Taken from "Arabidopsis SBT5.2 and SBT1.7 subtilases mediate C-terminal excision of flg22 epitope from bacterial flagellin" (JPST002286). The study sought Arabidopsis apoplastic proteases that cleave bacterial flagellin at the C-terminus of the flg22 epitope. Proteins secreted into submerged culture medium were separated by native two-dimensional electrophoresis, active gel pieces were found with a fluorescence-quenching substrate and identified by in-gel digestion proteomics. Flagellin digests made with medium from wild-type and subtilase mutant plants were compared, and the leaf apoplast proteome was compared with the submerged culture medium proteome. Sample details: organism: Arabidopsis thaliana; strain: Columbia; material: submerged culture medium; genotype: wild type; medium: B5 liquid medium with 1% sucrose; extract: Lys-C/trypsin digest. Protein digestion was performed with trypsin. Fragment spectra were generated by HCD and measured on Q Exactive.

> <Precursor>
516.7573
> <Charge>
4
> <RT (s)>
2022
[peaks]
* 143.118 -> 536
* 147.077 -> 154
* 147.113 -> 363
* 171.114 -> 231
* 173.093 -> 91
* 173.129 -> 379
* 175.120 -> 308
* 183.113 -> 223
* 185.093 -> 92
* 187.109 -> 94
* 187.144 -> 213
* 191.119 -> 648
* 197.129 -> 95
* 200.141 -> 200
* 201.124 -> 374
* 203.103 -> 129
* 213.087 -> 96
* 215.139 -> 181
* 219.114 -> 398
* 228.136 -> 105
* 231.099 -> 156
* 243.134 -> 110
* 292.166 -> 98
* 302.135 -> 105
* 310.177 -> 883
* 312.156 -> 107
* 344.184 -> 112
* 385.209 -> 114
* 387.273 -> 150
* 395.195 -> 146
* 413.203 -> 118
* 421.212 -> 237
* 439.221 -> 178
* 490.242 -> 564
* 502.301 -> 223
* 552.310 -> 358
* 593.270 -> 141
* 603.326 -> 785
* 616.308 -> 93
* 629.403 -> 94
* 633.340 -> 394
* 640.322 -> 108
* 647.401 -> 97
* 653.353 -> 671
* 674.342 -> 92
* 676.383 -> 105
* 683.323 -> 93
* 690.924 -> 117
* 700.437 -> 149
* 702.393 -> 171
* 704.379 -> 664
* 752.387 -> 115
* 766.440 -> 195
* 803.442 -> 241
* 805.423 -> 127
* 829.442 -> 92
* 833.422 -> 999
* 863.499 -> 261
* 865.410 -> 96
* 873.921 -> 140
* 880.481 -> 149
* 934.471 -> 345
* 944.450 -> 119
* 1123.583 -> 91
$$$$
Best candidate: FAVDEHNKNENLTLEYK (confidence 0.99)
PTMs: none; Molecular formula: C91H138N24O31; Calculated monoisotopic mass: 2062.9960 Da; Precursor mass error: +2.0 ppm; Intensity explained: 31%; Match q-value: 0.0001; Neutral mass: 2063.000 Da
Marked peaks: {"y2-NH3++": 147.077, "y1": 147.113, "a2": 191.119, "b2": 219.114, "y2-H2O": 292.166, "y2": 310.177, "internal TLE": 344.184, "y3-H2O": 421.212, "y3": 439.221, "y4": 552.310, "y5": 653.353, "y6": 766.440, "y14-NH3++": 865.410, "y14++": 873.921, "y7": 880.481}